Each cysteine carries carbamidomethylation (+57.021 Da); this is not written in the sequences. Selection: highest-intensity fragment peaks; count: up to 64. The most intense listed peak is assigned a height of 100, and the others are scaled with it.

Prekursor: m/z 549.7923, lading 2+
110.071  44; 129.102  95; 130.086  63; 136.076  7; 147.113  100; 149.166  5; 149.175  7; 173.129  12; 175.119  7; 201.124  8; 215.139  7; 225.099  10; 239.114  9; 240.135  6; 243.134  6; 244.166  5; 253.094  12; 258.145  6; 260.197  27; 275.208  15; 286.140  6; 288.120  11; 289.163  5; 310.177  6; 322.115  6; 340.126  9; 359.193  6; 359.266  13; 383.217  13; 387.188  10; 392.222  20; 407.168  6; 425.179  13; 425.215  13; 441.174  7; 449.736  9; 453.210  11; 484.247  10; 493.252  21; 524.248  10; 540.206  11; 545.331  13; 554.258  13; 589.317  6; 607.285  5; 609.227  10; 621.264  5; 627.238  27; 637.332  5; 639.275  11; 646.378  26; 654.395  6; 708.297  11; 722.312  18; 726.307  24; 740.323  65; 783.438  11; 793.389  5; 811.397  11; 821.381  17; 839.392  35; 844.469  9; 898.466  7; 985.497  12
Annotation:
m/z 147.113: y1 +K
m/z 260.197: y2 +I
m/z 359.266: y3 +V
m/z 545.331: y5 +AD
m/z 646.378: y6 +T
m/z 783.438: y7 +H
m/z 392.222: y7++
m/z 898.466: y8 +D
m/z 449.736: y8++
m/z 985.497: y9 +S
m/z 493.252: y9++
m/z 201.124: b2 +IS
m/z 453.210: b4 +DH
m/z 554.258: b5 +T
m/z 740.323: b7 +AD
m/z 839.392: b8 +V
m/z 129.102: y1-H2O
m/z 130.086: y1-NH3
m/z 383.217: y7-H2O++
m/z 484.247: y9-H2O++
m/z 607.285: b6-H2O
m/z 722.312: b7-H2O
m/z 821.381: b8-H2O
m/z 173.129: a2
m/z 425.215: a4
m/z 811.397: a8
m/z 225.099: int. DH-CO
m/z 239.114: int. HT
m/z 253.094: int. DH
m/z 286.140: int. ADV
m/z 288.120: int. TAD
m/z 322.115: int. SDH-H2O
m/z 340.126: int. SDH
m/z 387.188: int. TADV
m/z 425.179: int. DHTA
m/z 441.174: int. SDHT
m/z 110.071: imm H
Call: ISDHTADVIK, 99%
Modified residues: none
Theoretical neutral mass: 1097.5717 Da
Matched intensity: 77%
From protein: Cof-like hydrolase (HMPREF0397_0693, D5RBV8)
Protein's organism: Fusobacterium nucleatum
Neutral mass: 1097.570 Da
Order taken from the database: A6-D7

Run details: The specimen is from Fusobacterium nucleatum subsp. nucleatum ATCC 23726. Experimental condition: strain: ATCC 23726; material: cells; genome: NZ_CP028109.1. Proteins were digested with trypsin. MS2 spectra: HCD, acquired on Orbitrap Fusion.